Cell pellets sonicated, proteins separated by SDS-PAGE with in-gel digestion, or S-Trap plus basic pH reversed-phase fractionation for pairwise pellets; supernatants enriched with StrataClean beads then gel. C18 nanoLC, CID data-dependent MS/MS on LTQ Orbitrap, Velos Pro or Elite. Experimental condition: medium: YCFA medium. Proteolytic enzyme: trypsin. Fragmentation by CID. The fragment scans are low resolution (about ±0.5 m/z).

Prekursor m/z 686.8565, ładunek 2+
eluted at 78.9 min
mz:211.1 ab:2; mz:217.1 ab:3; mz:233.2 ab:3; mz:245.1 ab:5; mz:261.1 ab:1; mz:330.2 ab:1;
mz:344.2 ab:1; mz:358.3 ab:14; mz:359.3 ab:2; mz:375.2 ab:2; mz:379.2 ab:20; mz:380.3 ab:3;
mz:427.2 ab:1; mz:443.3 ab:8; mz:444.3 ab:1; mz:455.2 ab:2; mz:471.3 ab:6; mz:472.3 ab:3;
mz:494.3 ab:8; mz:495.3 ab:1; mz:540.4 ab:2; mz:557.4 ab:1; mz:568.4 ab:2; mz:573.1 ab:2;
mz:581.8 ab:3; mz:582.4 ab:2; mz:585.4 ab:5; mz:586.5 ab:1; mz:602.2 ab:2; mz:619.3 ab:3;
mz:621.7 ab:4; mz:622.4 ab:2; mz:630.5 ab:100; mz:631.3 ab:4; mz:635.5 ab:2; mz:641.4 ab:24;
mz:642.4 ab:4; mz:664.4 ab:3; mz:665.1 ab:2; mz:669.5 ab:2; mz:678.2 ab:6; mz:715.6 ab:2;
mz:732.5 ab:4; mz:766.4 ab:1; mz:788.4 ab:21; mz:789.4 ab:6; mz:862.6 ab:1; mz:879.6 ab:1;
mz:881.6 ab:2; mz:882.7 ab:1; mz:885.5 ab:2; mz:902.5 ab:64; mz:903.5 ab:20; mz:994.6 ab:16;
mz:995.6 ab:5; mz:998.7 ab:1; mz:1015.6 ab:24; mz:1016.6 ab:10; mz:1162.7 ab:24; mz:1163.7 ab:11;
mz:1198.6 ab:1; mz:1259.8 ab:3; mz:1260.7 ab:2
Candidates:
1. LPFINFFDGFR	80%
2. IPFINFFDGFR	15%
These differ only by I and L, which have the same mass.
Neutral mass: 1371.698 Da
Fragment ions, assuming the first:
mz:211.1 ab:2 <none>; mz:217.1 ab:3 <none>; mz:233.2 ab:3 <none>; mz:245.1 ab:5 <none>; mz:261.1 ab:1 <none>; mz:330.2 ab:1 <none>;
mz:344.2 ab:1 <none>; mz:358.3 ab:14 <b3>; mz:359.3 ab:2 <b3 isotope>; mz:375.2 ab:2 <none>; mz:379.2 ab:20 <y3>; mz:380.3 ab:3 <y3 isotope>;
mz:427.2 ab:1 <none>; mz:443.3 ab:8 <none>; mz:444.3 ab:1 <none>; mz:455.2 ab:2 <none>; mz:471.3 ab:6 <b4>; mz:472.3 ab:3 <none>;
mz:494.3 ab:8 <y4>; mz:495.3 ab:1 <y4 isotope>; mz:540.4 ab:2 <none>; mz:557.4 ab:1 <none>; mz:568.4 ab:2 <b5-NH3>; mz:573.1 ab:2 <none>;
mz:581.8 ab:3 <y9^2+>; mz:582.4 ab:2 <none>; mz:585.4 ab:5 <b5>; mz:586.5 ab:1 <b5 isotope>; mz:602.2 ab:2 <none>; mz:619.3 ab:3 <none>;
mz:621.7 ab:4 <none>; mz:622.4 ab:2 <none>; mz:630.5 ab:100 <y10^2+>; mz:631.3 ab:4 <none>; mz:635.5 ab:2 <none>; mz:641.4 ab:24 <y5>;
mz:642.4 ab:4 <y5 isotope>; mz:664.4 ab:3 <none>; mz:665.1 ab:2 <none>; mz:669.5 ab:2 <none>; mz:678.2 ab:6 <parent-H2O^2+>; mz:715.6 ab:2 <b6-NH3>;
mz:732.5 ab:4 <b6>; mz:766.4 ab:1 <none>; mz:788.4 ab:21 <y6>; mz:789.4 ab:6 <y6 isotope>; mz:862.6 ab:1 <none>; mz:879.6 ab:1 <b7>;
mz:881.6 ab:2 <none>; mz:882.7 ab:1 <none>; mz:885.5 ab:2 <y7-NH3>; mz:902.5 ab:64 <y7>; mz:903.5 ab:20 <y7 isotope>; mz:994.6 ab:16 <b8>;
mz:995.6 ab:5 <b8 isotope>; mz:998.7 ab:1 <none>; mz:1015.6 ab:24 <y8>; mz:1016.6 ab:10 <y8 isotope>; mz:1162.7 ab:24 <y9>; mz:1163.7 ab:11 <y9 isotope>;
mz:1198.6 ab:1 <none>; mz:1259.8 ab:3 <y10>; mz:1260.7 ab:2 <y10 isotope>